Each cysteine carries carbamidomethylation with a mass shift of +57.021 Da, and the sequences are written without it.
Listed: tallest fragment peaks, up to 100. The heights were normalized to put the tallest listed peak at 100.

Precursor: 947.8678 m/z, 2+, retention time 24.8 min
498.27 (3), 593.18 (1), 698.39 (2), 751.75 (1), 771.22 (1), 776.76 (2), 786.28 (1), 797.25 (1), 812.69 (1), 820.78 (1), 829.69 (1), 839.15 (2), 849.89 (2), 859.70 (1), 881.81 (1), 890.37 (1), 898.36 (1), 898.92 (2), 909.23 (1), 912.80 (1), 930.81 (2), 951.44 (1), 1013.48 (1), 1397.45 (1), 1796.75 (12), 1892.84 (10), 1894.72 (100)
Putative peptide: RFS[Phospho]DS[Phospho]EGEETVPEPR (tentative, 45%); alternatively RFS[Phospho]DSEGEET[Phospho]VPEPR (doubtful, 5%); alternatively RFSDS[Phospho]EGEET[Phospho]VPEPR (doubtful, 5%)
These differ only in where the modification sits.
Ions assigned under the best match:
mz,ion
1894.72,prec
498.27,y4
698.39,y6
1013.48,y9
1397.45,b11

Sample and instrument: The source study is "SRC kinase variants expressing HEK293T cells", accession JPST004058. The sample is from Homo sapiens. Experimental condition: strain: HEK293T; material: cell lysate; extract: TiO2 phosphopeptide enrichment. Proteins were digested with trypsin.